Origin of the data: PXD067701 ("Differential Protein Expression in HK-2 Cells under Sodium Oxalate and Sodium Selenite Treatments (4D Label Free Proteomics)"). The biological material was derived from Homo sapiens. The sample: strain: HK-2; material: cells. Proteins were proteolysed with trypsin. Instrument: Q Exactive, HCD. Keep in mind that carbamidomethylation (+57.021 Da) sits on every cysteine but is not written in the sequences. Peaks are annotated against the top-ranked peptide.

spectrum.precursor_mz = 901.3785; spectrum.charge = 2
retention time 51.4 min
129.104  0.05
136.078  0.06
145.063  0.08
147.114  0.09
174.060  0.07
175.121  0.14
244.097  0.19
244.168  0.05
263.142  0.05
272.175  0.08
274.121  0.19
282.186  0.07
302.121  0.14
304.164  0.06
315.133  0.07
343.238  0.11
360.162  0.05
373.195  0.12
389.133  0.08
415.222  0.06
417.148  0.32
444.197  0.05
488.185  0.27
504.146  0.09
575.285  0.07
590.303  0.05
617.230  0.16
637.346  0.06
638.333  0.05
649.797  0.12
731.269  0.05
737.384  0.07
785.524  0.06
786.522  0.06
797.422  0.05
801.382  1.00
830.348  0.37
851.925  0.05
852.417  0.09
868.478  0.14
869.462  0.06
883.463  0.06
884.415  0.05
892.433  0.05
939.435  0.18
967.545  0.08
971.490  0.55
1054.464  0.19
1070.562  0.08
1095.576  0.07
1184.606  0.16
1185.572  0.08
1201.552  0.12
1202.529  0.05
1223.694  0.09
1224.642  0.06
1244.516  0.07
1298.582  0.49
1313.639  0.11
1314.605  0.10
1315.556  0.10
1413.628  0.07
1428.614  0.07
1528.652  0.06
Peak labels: 147.114 [y1 +K] | 343.238 [y3 +PV] | 590.303 [y5 +SC] | 939.435 [y8 +SDF] | 1054.464 [y9 +D] | 1298.582 [y11 +PF] | 649.797 [y11++] | 1528.652 [y13 +DD] | 145.063 [b2 +SG] | 389.133 [b4 +ED] | 129.104 [y1-H2O]
Sequence: SGEDDPFDSDFSCPVK (very strong, 99%)
Mods: only the fixed ones
Elemental formula: C76H108N18O31S
Share of listed intensity explained: 19%
Bonds covered: 9 of 15
Source protein: Nuclear pore complex protein Nup88 (NUP88, Q99567)
Location: 379-394
Precursor neutral mass: 1800.742 Da
Specificity: one end was not made by the enzyme
Order taken from the database: S1-G2, P6-F7, S9-F11, S12-C13, P14-V15